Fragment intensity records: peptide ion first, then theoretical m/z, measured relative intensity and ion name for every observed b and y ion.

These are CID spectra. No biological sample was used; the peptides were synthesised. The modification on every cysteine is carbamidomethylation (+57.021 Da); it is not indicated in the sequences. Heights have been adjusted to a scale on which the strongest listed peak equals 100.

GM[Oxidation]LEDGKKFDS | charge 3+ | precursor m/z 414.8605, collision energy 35
205.064 | 8% "b2"
318.148 | 2% "b3"
341.182 | 34% "y6^2"
398.695 | 3% "y7^2"
463.217 | 10% "y8^2"
519.759 | 100% "y9^2"
562.218 | 6% "b5"

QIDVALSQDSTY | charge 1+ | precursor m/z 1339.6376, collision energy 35
456.245 | 4% "b4"
485.188 | 4% "y4"
527.282 | 15% "b5"
613.246 | 15% "y5"
640.366 | 42% "b6"
700.278 | 51% "y6"
727.398 | 32% "b7"
813.362 | 51% "y7"
855.457 | 36% "b8"
884.400 | 48% "y8"
970.484 | 62% "b9"
983.468 | 18% "y9"
1057.516 | 37% "b10"
1098.495 | 16% "y10"
1158.564 | 100% "b11"
1211.579 | 1% "y11"

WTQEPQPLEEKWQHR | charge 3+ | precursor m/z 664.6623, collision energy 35
288.134 | 8% "b2"
416.193 | 2% "b3"
440.236 | 2% "y3"
442.230 | 4% "y6^2"
506.752 | 2% "y7^2"
545.235 | 14% "b4"
563.294 | 14% "y8^2"
611.820 | 25% "y9^2"
626.316 | 4% "y4"
642.288 | 6% "b5"
675.849 | 1% "y10^2"
724.376 | 100% "y11^2"
754.411 | 2% "y5"
770.347 | 2% "b6"
776.875 | 2% "b12^2"
788.897 | 27% "y12^2"
852.926 | 56% "y13^2"
883.453 | 2% "y6"
903.450 | 22% "y14^2"
909.434 | 5% "b14^2"

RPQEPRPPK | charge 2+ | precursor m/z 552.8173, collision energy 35
244.166 | 5% "y2"
254.161 | 9% "b2"
341.218 | 27% "y3"
382.712 | 12% "b6^2"
474.767 | 11% "y8^2"
479.764 | 20% "b8^2"
511.262 | 100% "b4"
594.372 | 89% "y5"
723.415 | 11% "y6"
764.416 | 23% "b6"
851.473 | 4% "y7"
948.526 | 16% "y8"

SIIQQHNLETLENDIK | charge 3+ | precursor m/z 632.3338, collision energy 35
201.123 | 9% "b2"
245.137 | 1% "y4^2"
260.197 | 9% "y2"
314.207 | 3% "b3"
366.200 | 1% "y6^2"
375.224 | 3% "y3"
411.217 | 3% "b7^2"
416.724 | 9% "y7^2"
467.759 | 13% "b8^2"
481.245 | 1% "y8^2"
489.267 | 6% "y4"
532.280 | 28% "b9^2"
537.787 | 4% "y9^2"
570.325 | 4% "b5"
582.804 | 19% "b10^2"
594.809 | 9% "y10^2"
618.309 | 27% "y5"
639.346 | 3% "b11^2"
663.338 | 3% "y11^2"
703.867 | 7% "b12^2"
707.383 | 3% "b6"
727.368 | 7% "y12^2"
731.393 | 12% "y6"
760.889 | 3% "b13^2"
791.397 | 24% "y13^2"
818.402 | 12% "b14^2"
821.426 | 7% "b7"
832.441 | 45% "y7"
847.939 | 100% "y14^2"
874.944 | 10% "b15^2"
934.510 | 4% "b8"
961.484 | 10% "y8"
1063.553 | 6% "b9"

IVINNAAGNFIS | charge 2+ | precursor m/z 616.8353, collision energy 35
213.160 | 8% "b2"
219.134 | 8% "y2"
326.244 | 15% "b3"
366.202 | 8% "y3"
537.267 | 31% "y5"
554.330 | 23% "b5"
608.304 | 54% "y6"
625.367 | 23% "b6"
679.341 | 15% "y7"
696.404 | 31% "b7"
867.468 | 23% "b9"
907.427 | 46% "y9"
1014.537 | 100% "b10"

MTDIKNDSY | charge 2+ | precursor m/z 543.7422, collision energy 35
182.081 | 17% "y1"
233.095 | 27% "b2"
269.113 | 7% "y2"
348.122 | 17% "b3"
409.689 | 1% "b7^2"
427.698 | 1% "y7^2"
453.205 | 12% "b8^2"
461.206 | 17% "b4"
478.222 | 6% "y8^2"
498.183 | 3% "y4"
589.301 | 2% "b5"
626.278 | 46% "y5"
703.344 | 2% "b6"
739.362 | 22% "y6"
818.371 | 11% "b7"
854.389 | 100% "y7"
905.403 | 49% "b8"
955.437 | 31% "y8"

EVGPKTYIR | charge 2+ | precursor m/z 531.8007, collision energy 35
175.119 | 9% "y1"
389.235 | 13% "y6^2"
417.745 | 100% "y7^2"
451.266 | 13% "y3"
467.279 | 87% "y8^2"
552.314 | 26% "y4"
777.462 | 9% "y6"
834.483 | 22% "y7"

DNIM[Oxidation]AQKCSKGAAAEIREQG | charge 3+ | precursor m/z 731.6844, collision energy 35
230.077 | 17% "b2"
343.161 | 13% "b3"
472.743 | 10% "y9^2"
489.242 | 23% "y4"
490.197 | 23% "b4"
501.254 | 3% "y10^2"
561.234 | 13% "b5"
565.302 | 17% "y11^2"
596.776 | 13% "b10^2"
602.326 | 77% "y5"
608.818 | 13% "y12^2"
625.287 | 10% "b11^2"
660.805 | 27% "b12^2"
688.833 | 23% "y13^2"
689.292 | 27% "b6"
696.324 | 20% "b13^2"
752.880 | 13% "y14^2"
796.364 | 20% "b15^2"
802.405 | 77% "y7"
816.910 | 13% "y15^2"
817.387 | 17% "b7"
852.906 | 70% "b16^2"
873.442 | 70% "y8"
925.946 | 53% "y17^2"
944.480 | 23% "y9"
977.418 | 13% "b8"
982.488 | 10% "y18^2"
995.478 | 7% "b18^2"
1001.501 | 100% "y10"
1064.450 | 20% "b9"
1129.596 | 7% "y11"
1192.545 | 7% "b10"

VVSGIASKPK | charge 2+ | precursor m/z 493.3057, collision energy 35
199.144 | 16% "b2"
244.166 | 9% "y2"
286.176 | 5% "b3"
322.211 | 2% "y6^2"
343.198 | 4% "b4"
372.261 | 7% "y3"
394.237 | 72% "y8^2"
443.771 | 13% "y9^2"
456.282 | 13% "b5"
459.293 | 16% "y4"
527.319 | 5% "b6"
530.330 | 41% "y5"
614.351 | 3% "b7"
643.414 | 8% "y6"
700.435 | 15% "y7"
742.446 | 5% "b8"
787.467 | 100% "y8"
886.536 | 3% "y9"

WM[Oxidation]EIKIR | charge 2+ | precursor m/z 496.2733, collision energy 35
175.119 | 12% "y1"
288.203 | 18% "y2"
334.122 | 22% "b2"
403.234 | 22% "y6^2"
416.298 | 22% "y3"
463.165 | 14% "b3"
529.382 | 26% "y4"
576.249 | 6% "b4"
658.425 | 100% "y5"
805.460 | 12% "y6"
817.428 | 14% "b6"

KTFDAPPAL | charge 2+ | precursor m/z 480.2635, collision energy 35
230.150 | 1% "b2"
300.192 | 10% "y3"
330.671 | 6% "b6^2"
377.218 | 2% "b3"
379.198 | 20% "b7^2"
397.245 | 100% "y4"
414.716 | 38% "b8^2"
468.282 | 9% "y5"
492.245 | 9% "b4"
563.282 | 84% "b5"
583.309 | 3% "y6"
660.335 | 15% "b6"
730.377 | 2% "y7"
828.425 | 72% "b8"

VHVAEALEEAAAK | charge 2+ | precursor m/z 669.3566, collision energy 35
237.135 | 33% "b2"
289.187 | 2% "y3"
336.203 | 35% "b3"
360.224 | 3% "y4"
407.240 | 7% "b4"
489.267 | 6% "y5"
536.283 | 11% "b5"
607.320 | 11% "b6"
618.309 | 10% "y6"
619.822 | 27% "y12^2"
720.404 | 9% "b7"
731.393 | 14% "y7"
802.430 | 21% "y8"
849.446 | 6% "b8"
931.473 | 22% "y9"
978.489 | 5% "b9"
1002.510 | 78% "y10"
1049.526 | 4% "b10"
1101.579 | 100% "y11"
1120.563 | 7% "b11"
1191.600 | 5% "b12"